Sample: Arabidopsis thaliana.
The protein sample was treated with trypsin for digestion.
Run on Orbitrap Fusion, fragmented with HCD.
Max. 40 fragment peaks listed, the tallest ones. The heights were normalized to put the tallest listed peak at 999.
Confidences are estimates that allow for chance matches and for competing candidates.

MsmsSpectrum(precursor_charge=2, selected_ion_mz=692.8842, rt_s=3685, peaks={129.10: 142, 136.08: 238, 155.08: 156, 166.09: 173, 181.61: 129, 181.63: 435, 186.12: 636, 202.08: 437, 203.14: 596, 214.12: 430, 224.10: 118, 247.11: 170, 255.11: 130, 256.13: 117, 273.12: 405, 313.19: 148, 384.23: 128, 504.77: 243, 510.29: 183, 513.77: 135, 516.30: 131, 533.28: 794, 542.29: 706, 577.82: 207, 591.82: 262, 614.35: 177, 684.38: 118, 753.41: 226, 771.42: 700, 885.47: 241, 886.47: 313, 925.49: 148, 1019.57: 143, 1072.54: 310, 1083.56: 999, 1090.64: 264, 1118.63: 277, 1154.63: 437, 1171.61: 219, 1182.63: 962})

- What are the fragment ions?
  b11+ = 1083.56, b12+ = 1182.63, b11-H2O++ = 533.28, b11++ = 542.29, b7+ = 771.42, y2+ = 203.14, a12+ = 1154.63, b12-CH4SO+ = 1118.63, b12++ = 591.82, b10-H2O++ = 504.77, b7-H2O+ = 753.41, y7+ = 614.35, b2+ = 247.11, internal PG = 155.08, b9+ = 925.49, b11-CH4SO+ = 1019.57, b10++ = 513.77, b4+ = 516.30, b6+ = 684.38, internal PAS = 256.13

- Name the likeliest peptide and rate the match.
  VM[Oxidation]LRPASPGTGVIA
Posterior probability: 99%

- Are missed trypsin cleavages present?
  The peptide contains none.

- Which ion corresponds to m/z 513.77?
  m/z 513.77: b10++, the first 10 residues (VMLRPASPGT), charge 2+.